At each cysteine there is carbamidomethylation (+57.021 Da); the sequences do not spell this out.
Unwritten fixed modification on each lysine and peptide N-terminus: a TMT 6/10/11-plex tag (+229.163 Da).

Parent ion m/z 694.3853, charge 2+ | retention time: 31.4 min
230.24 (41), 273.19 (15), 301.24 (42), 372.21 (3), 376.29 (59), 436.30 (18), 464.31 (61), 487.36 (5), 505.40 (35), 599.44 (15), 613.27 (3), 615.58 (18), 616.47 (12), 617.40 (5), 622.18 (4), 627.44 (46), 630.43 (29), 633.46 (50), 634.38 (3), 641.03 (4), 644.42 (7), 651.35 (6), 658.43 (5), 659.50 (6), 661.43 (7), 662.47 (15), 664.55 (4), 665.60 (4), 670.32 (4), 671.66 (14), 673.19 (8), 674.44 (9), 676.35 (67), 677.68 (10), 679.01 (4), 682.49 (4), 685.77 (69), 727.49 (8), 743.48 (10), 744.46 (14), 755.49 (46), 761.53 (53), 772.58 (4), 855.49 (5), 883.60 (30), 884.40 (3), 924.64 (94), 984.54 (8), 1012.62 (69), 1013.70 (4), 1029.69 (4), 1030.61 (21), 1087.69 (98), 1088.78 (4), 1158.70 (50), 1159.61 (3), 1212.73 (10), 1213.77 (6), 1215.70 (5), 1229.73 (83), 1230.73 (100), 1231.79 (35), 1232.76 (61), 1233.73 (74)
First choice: AYYQQEK
Conf.: very high, 99%
Chemical formula: C58[13C]8H100N12[15N]2O18
Error: +0.8 ppm
Matched intensity: 54%
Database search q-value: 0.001
From protein: DNA-directed RNA polymerase I subunit RPA1 (POLR1A, O95602)
Peptide ends: one end was not made by the enzyme
Stretches of unproven order: none
Explained peaks: 273.19 is a1, 301.24 is b1, 376.29 is y1, 436.30 is a2, 464.31 is b2, 487.36 is y2-H2O, 505.40 is y2, 599.44 is a3, 627.44 is b3, 633.46 is y3, 634.38 is y3 isotope, 685.77 is precursor-H2O++, 727.49 is a4, 743.48 is y4-H2O, 744.46 is y4-NH3, 755.49 is b4, 761.53 is y4, 855.49 is a5, 883.60 is b5, 884.40 is b5 isotope, 924.64 is y5, 984.54 is a6, 1012.62 is b6, 1013.70 is b6 isotope, 1087.69 is y6, 1088.78 is y6 isotope

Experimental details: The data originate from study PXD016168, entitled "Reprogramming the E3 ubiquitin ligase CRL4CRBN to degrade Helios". Organism of origin: Homo sapiens. Experimental condition: run type: fraction series; strain: Jurkat; material: cells; health: T-cell acute lymphoblastic leukemia cell line; time: 4 hours; tmt channels: vehicle (DMSO) x3, ALV1 1 µM, ALV2 1 µM; fraction: 18. Proteins were cut into peptides with trypsin. The instrument in this experiment was Orbitrap Fusion Lumos; ions were fragmented by CID. Expect fragment mass errors of up to 0.5 m/z.